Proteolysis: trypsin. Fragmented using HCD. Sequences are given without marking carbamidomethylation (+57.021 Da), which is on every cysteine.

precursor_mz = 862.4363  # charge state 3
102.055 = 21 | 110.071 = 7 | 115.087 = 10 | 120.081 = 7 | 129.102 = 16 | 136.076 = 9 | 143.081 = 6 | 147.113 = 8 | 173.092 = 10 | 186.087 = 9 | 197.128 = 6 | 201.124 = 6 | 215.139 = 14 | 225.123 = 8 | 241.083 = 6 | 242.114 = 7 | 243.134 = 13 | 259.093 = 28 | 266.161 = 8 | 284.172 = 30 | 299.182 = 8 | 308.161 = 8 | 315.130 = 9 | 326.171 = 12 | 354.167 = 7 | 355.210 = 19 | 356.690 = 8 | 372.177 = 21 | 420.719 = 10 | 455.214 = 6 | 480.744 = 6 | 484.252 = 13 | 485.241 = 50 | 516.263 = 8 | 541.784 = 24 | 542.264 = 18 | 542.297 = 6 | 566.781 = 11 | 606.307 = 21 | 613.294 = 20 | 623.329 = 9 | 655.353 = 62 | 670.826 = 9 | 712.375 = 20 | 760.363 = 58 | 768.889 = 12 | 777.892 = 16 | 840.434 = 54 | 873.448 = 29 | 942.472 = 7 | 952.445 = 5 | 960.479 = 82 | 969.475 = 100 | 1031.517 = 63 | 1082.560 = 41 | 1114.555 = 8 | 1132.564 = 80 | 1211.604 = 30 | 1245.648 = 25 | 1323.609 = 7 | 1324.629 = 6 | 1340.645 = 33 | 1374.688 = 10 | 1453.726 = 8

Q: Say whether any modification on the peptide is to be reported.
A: Yes, the peptide has carbamylation on the N-terminus.

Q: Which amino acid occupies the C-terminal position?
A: It is lysine (K).

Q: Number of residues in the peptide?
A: It has 22 residues.

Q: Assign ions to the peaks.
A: 102.055 -> immonium E, 110.071 -> immonium H, 115.087 -> a1, 120.081 -> immonium F, 129.102 -> y1-H2O, 143.081 -> b1, 147.113 -> y1, 173.092 -> int. TA, 186.087 -> int. GQ, 197.128 -> int. LT-H2O, 201.124 -> int. SL, 215.139 -> int. LT, 225.123 -> int. EL-H2O, 241.083 -> int. EE-H2O, 243.134 -> int. EL, 259.093 -> int. EE, 266.161 -> y2-H2O, 284.172 -> y2, 299.182 -> b2, 315.130 -> int. GQE, 354.167 -> int. ELE-H2O, 355.210 -> y3, 356.690 -> b6^2+, 372.177 -> int. ELE, 420.719 -> b7^2+, 480.744 -> y8^2+, 484.252 -> y4, 485.241 -> b8^2+, 516.263 -> y9^2+, 541.784 -> b9^2+, 542.264 -> b4, 566.781 -> y10^2+, 606.307 -> b10^2+, 613.294 -> y5, 623.329 -> y11^2+, 655.353 -> b5, 670.826 -> b11^2+, 712.375 -> b6, 760.363 -> y6, 768.889 -> b13-H2O^2+, 777.892 -> b13^2+, 840.434 -> b7, 873.448 -> y7, 942.472 -> y8-H2O, 952.445 -> b8-NH3, 960.479 -> y8, 969.475 -> b8, 1031.517 -> y9, 1082.560 -> b9, 1114.555 -> y10-H2O, 1132.564 -> y10, 1211.604 -> b10, 1245.648 -> y11, 1323.609 -> b11-NH3, 1340.645 -> b11, 1374.688 -> y12, 1453.726 -> b12

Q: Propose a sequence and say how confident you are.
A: [Carbamyl]-VRDQLGQELEELTASLFEEAHK
Estimated confidence: 99%

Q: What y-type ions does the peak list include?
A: y1, y2, y3, y4, y5, y6, y7, y8, y9, y10, y11 and y12.

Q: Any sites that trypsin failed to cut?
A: 1: after R2.

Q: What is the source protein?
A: Rab-3A-interacting protein (RAB3IP, Q96QF0), residues 201 to 222.

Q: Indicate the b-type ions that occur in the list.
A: b1, b2, b4, b5, b6, b7, b8, b9, b10, b11, b12 and b13.